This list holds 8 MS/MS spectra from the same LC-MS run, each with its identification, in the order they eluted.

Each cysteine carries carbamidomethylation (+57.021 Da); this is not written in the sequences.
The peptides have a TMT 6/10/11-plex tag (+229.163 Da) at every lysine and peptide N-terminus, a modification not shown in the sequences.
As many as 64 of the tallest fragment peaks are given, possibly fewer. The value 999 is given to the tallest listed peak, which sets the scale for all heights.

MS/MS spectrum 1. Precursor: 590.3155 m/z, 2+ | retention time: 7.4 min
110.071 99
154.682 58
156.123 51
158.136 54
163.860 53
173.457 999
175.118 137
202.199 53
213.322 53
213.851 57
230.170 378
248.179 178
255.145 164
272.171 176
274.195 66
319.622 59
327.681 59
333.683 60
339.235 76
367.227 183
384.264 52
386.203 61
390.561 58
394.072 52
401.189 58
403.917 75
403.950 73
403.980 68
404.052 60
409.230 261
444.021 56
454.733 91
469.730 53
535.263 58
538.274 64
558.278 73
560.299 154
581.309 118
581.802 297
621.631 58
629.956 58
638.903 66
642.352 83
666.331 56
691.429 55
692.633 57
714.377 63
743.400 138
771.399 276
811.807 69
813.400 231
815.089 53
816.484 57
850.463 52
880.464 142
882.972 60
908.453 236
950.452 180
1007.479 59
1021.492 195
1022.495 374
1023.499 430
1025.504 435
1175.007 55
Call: HFQEHPR
Conf.: 0.99
Share of listed intensity explained: 39%
Protein's organism: Homo sapiens
Assignments: 110.07: imm H; 175.12: y1; 230.17: tag ion; 255.15: y2-NH3; 272.17: y2; 339.24: a1; 367.23: b1; 386.20: b4²⁺; 409.23: y3; 454.73: b5²⁺; 538.27: y4; 581.31: precursor-H2O²⁺; 581.80: precursor-NH3²⁺; 642.35: b3; 666.33: y5; 743.40: a4; 771.40: b4; 813.40: y6; 880.46: a5; 908.45: b5

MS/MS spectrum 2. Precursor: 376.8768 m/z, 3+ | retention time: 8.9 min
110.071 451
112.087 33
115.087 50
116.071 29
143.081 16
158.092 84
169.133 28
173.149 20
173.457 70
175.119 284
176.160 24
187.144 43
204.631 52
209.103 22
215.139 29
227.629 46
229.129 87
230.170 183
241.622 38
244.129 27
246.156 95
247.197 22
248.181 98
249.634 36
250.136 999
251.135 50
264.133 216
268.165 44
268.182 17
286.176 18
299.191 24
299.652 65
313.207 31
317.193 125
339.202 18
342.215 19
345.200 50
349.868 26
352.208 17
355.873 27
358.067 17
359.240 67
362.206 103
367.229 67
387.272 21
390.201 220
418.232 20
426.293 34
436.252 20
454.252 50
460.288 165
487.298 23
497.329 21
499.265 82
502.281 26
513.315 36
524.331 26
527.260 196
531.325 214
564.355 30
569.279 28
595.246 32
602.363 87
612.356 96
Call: CHAATLAR
Conf.: 0.99
Share of listed intensity explained: 55%
Protein's organism: Homo sapiens
Assignments: 110.07: imm H; 112.09: imm R-NH3; 115.09: int AA-CO; 143.08: int AA; 158.09: y1-NH3; 175.12: y1; 187.14: int TL-CO; 209.10: int HA; 215.14: int TL; 229.13: y2-NH3; 230.17: tag ion; 244.13: int AAT; 246.16: y2; 264.13: b2²⁺; 268.17: int ATL-H2O; 286.18: int ATL; 299.65: b3²⁺; 342.22: y3-NH3; 359.24: y3; 362.21: a1; 390.20: b1; 460.29: y4; 499.27: a2; 513.32: y5-H2O; 527.26: b2; 531.33: y5; 602.36: y6

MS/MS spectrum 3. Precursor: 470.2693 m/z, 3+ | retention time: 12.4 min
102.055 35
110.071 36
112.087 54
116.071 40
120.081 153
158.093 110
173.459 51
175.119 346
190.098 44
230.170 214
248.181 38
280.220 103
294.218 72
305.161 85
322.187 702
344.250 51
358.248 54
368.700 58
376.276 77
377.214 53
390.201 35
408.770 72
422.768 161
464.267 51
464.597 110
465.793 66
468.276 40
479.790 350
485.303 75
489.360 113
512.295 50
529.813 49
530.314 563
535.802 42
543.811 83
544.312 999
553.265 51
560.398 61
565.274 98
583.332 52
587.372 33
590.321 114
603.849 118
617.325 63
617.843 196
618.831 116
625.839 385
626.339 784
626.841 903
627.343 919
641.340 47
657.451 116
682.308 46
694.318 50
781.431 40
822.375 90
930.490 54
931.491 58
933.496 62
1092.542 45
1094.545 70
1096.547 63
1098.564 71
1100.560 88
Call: KQENEFR
Conf.: 0.99
Share of listed intensity explained: 40%
Protein's organism: Homo sapiens
Assignments: 102.06: imm E; 112.09: imm R-NH3; 120.08: imm F; 158.09: y1-NH3; 175.12: y1; 230.17: tag ion; 294.22: b1²⁺; 305.16: y2-NH3; 322.19: y2; 358.25: b2²⁺; 422.77: b3²⁺; 464.27: precursor-H2O³⁺; 464.60: precursor-NH3³⁺; 479.79: b4²⁺; 535.80: b5-NH3²⁺; 544.31: b5²⁺; 565.27: y4; 617.84: b6²⁺; 694.32: y5; 822.38: y6

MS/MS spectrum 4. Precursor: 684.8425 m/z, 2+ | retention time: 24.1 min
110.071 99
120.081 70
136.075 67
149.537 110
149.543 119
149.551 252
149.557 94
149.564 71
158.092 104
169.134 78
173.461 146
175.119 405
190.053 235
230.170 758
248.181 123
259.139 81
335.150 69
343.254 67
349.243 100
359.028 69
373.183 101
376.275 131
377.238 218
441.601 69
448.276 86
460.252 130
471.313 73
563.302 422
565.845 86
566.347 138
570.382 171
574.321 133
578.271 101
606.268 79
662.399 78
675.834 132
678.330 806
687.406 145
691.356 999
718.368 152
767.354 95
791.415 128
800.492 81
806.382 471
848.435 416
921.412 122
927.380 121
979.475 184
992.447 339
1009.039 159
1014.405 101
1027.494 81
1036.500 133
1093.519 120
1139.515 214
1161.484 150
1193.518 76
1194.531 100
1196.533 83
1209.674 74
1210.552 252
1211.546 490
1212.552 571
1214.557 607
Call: FADDLGMGGTR
Conf.: 0.99
Share of listed intensity explained: 50%
Protein's organism: Homo sapiens
Assignments: 120.08: imm F; 158.09: y1-NH3; 175.12: y1; 230.17: tag ion; 259.14: y2-NH3; 349.24: a1; 373.18: y4-NH3; 377.24: b1; 448.28: b2; 563.30: b3; 578.27: y6; 675.83: precursor-H2O²⁺; 678.33: b4; 691.36: y7; 791.42: b5; 806.38: y8; 848.44: b6; 921.41: y9; 979.48: b7; 992.45: y10; 1036.50: b8; 1093.52: b9

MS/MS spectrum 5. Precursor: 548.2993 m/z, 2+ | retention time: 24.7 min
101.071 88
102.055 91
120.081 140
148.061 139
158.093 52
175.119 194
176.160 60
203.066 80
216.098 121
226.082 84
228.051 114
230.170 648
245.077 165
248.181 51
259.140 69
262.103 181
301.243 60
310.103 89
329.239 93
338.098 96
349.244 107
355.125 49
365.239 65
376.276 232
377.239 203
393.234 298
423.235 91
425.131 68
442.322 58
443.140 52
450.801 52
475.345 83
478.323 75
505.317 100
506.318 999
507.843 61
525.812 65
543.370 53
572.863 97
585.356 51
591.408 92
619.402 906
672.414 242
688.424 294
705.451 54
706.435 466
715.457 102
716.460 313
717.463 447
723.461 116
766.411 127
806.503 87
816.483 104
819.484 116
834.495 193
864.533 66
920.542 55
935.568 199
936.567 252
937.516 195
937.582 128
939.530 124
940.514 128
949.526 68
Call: YLLSQNE
Conf.: 0.99
Share of listed intensity explained: 47%
Protein's organism: Homo sapiens
Assignments: 101.07: imm Q; 102.06: imm E; 148.06: y1; 230.17: tag ion; 245.08: y2-NH3; 262.10: y2; 365.24: a1; 393.23: b1; 478.32: a2; 506.32: b2; 591.41: a3; 619.40: b3; 688.42: b4-H2O; 706.44: b4; 806.50: a5; 816.48: b5-H2O; 834.50: b5

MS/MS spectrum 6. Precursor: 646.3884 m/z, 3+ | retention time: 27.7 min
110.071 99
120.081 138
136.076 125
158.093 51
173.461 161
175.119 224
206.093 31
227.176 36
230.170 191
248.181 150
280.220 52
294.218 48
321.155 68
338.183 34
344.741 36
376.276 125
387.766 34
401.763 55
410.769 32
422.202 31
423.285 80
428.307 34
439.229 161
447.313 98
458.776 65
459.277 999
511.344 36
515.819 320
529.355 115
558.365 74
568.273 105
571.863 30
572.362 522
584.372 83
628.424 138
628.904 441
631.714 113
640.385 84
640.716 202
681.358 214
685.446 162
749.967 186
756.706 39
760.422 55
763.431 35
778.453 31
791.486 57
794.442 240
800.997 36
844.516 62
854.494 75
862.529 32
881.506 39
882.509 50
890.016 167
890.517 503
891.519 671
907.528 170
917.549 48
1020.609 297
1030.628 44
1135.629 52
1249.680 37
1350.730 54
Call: KTNDLLLLETYR
Conf.: 0.99
Share of listed intensity explained: 60%
Protein's organism: Homo sapiens
Assignments: 136.08: imm Y; 158.09: y1-NH3; 175.12: y1; 227.18: int LL; 230.17: tag ion; 294.22: b1²⁺; 321.16: y2-NH3; 338.18: y2; 344.74: b2²⁺; 401.76: b3²⁺; 422.20: y3-NH3; 439.23: y3; 459.28: b4²⁺; 515.82: b5²⁺; 568.27: y4; 572.36: b6²⁺; 628.90: b7²⁺; 640.39: precursor-H2O³⁺; 640.72: precursor-NH3³⁺; 681.36: y5; 685.45: b8²⁺; 749.97: b9²⁺; 791.49: b10-H2O²⁺; 794.44: y6; 907.53: y7; 917.55: b4; 1020.61: y8; 1030.63: b5; 1135.63: y9; 1249.68: y10; 1350.73: y11

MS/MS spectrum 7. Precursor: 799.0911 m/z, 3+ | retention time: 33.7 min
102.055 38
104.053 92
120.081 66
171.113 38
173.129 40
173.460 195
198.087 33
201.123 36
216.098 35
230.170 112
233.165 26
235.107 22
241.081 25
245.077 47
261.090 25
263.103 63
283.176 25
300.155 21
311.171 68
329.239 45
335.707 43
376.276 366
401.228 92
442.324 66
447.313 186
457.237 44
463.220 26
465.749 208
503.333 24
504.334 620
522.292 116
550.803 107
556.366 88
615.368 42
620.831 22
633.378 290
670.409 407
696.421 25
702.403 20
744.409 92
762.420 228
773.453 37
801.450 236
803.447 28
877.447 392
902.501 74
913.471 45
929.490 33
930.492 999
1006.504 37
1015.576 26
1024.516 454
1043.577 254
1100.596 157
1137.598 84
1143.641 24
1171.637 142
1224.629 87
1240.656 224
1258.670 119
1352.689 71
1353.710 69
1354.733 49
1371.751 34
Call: VLNNMEIGASLFDEEGAK
Conf.: 0.99
Share of listed intensity explained: 85%
Protein's organism: Homo sapiens
Assignments: 102.06: imm E; 104.05: imm M; 120.08: imm F; 171.11: int IG; 173.13: int SL-CO; 198.09: int GAS-H2O; 201.12: int SL; 216.10: int GAS; 230.17: tag ion; 235.11: int FD-CO; 245.08: int DE; 261.09: int ME; 263.10: int FD; 300.16: int EIG; 329.24: b1; 376.28: y1; 442.32: b2; 447.31: y2; 463.22: int SLFD; 504.33: y3; 556.37: b3; 615.37: y4-H2O; 633.38: y4; 670.41: b4; 744.41: y5-H2O; 762.42: y5; 773.45: a5; 801.45: b5; 877.45: y6; 902.50: a6; 913.47: b6-NH3; 930.49: b6; 1006.50: y7-H2O; 1015.58: a7; 1024.52: y7; 1043.58: b7; 1100.60: b8; 1137.60: y8; 1143.64: a9; 1171.64: b9; 1224.63: y9; 1240.66: b10-H2O; 1258.67: b10; 1352.69: y11; 1354.73: b11-NH3; 1371.75: b11

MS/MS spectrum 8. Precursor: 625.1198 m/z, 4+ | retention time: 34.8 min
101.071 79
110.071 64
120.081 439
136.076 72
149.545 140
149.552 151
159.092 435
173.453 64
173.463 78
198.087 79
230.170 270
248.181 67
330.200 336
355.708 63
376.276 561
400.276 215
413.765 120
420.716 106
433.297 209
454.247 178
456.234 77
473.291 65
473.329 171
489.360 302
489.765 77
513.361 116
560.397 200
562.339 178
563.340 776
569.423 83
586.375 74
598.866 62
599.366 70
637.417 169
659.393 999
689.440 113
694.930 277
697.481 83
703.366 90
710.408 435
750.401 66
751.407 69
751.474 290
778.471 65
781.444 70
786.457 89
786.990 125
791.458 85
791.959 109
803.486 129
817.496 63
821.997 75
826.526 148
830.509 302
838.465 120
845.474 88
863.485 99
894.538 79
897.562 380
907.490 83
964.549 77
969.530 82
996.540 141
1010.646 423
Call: VAYFQSALDKLNEAIK
Conf.: 0.99
Share of listed intensity explained: 50%
Protein's organism: Homo sapiens
Assignments: 101.07: imm Q; 120.08: imm F; 136.08: imm Y; 230.17: tag ion; 376.28: y1; 400.28: b2; 473.29: int DK; 489.36: y2; 560.40: y3; 563.34: b3; 586.38: int LDK; 637.42: y7²⁺; 689.44: y4; 694.93: y8²⁺; 710.41: b4; 751.47: y9²⁺; 778.47: y10-NH3²⁺; 786.46: y5-NH3; 786.99: y10²⁺; 791.46: b10²⁺; 791.96: b10²⁺+i; 803.49: y5; 822.00: y11-NH3²⁺; 830.51: y11²⁺; 838.47: b5; 894.54: y12²⁺; 907.49: b6-H2O; 996.54: b7

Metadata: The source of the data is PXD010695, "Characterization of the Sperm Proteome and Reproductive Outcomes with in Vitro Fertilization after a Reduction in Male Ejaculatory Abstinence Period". The specimen is from Homo sapiens. Sperm proteins digested with trypsin; label-free LC-MS/MS proteomics and analysis of lysine modifications (trimethyl, butyryl, propionyl, malonyl). Sample conditions: material: sperm from semen; clinical group: normal. Proteins were subjected to digestion with trypsin. MS2 spectra: HCD, acquired on Orbitrap Fusion.